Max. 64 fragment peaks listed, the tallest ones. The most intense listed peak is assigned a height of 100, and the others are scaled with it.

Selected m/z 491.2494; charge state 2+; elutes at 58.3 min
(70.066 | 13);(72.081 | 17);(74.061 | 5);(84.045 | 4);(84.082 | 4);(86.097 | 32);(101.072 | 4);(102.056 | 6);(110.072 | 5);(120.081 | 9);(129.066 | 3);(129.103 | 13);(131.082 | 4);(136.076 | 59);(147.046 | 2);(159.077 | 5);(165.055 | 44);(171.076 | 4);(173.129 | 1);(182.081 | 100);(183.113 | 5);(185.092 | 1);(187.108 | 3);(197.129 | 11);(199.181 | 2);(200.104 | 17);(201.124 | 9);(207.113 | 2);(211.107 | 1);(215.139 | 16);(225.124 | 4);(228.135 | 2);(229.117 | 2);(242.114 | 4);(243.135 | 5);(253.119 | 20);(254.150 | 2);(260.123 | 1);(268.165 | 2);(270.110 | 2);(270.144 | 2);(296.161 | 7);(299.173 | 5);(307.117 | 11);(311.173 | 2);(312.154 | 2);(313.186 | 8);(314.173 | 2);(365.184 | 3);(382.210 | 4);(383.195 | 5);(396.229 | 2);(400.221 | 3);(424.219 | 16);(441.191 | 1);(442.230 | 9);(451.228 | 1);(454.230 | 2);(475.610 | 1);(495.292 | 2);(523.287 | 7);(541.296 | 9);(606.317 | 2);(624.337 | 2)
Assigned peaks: 182.081 = y1 | 253.119 = y2 | 441.191 = y4 | 243.135 = b2 | 314.173 = b3 | 442.230 = b4 | 541.296 = b5 | 225.124 = b2-H2O | 296.161 = b3-H2O | 424.219 = b4-H2O | 523.287 = b5-H2O | 624.337 = b6-H2O | 102.056 = a1 | 215.139 = a2 | 131.082 = internal SA-CO | 159.077 = internal SA | 173.129 = internal VT-CO | 183.113 = internal VT-H2O | 200.104 = internal AQ | 201.124 = internal VT | 228.135 = internal QV | 242.114 = internal TSA-H2O | 260.123 = internal TSA | 299.173 = internal AQV | 313.186 = internal IAQ | 400.221 = internal AQVT | 72.081 = V immonium | 74.061 = T immonium | 84.045 = E-H2O immonium | 86.097 = L/I immonium | 101.072 = Q immonium | 136.076 = Y immonium
Interpretation: EIAQVTSAY (confidence 99%)
Formula: C43H68N10O16
Monoisotopic mass: 980.4815 Da
Precursor error: +2.8 ppm
Matched intensity: 70%
Protein match: Intersectin-2 (ITSN2, Q9NZM3)
Organism: Homo sapiens
Residues the ladder does not order: E1-I2, T6-S7

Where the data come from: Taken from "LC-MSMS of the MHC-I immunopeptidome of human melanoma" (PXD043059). The sample was taken from Homo sapiens. The sample: extract: MHC class I immunoprecipitated peptides. The peptides were analyzed without enzymatic digestion. Which instrument? orbitrap.